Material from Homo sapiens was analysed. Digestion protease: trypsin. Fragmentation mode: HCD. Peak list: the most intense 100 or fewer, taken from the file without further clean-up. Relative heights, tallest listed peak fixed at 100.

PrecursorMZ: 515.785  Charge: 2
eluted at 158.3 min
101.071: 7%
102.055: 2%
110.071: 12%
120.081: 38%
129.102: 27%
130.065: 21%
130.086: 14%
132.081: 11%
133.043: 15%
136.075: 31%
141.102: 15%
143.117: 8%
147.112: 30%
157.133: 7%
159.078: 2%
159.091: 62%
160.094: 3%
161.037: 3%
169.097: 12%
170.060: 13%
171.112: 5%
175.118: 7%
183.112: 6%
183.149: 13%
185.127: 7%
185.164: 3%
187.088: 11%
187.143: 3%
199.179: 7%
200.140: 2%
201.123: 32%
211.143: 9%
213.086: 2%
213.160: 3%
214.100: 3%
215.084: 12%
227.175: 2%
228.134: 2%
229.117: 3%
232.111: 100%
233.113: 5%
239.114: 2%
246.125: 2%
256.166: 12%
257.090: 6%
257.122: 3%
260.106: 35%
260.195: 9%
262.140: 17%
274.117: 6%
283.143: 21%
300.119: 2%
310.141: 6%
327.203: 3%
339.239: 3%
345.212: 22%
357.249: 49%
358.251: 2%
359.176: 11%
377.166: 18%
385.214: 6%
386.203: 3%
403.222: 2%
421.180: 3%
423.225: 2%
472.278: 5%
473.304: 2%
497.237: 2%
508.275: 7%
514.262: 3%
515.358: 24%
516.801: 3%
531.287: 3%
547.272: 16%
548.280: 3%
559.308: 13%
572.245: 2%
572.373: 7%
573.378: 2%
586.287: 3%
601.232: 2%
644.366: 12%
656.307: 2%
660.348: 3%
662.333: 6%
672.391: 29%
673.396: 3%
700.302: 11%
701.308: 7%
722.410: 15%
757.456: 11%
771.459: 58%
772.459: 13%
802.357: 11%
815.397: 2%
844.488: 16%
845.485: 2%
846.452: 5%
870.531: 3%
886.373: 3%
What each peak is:
232.11,a2
771.46,y7
357.25,y3
260.11,b2
147.11,y1
672.39,y6
129.10,y1-H2O
133.04,a1
130.09,y1-NH3
559.31,y5
772.46,y7 iso1
359.18,b3
260.20,y2
233.11,a2 iso1
472.28,y4
673.40,y6 iso1
870.53,y8
339.24,y3-H2O
358.25,y3 iso1
300.12,int(SDP)
656.31,b6-H2O
Best hit: C(+57.02)VVLSDPLK
ID confidence: 0.99
Competing matches: none found
Formula: C45H79N11O14S; Calculated mass: 1029.5529 Da; Intensity explained: 38%; Bonds covered: 8 of 8; Protein's organism: Homo sapiens; Order not fixed by the main ion series: none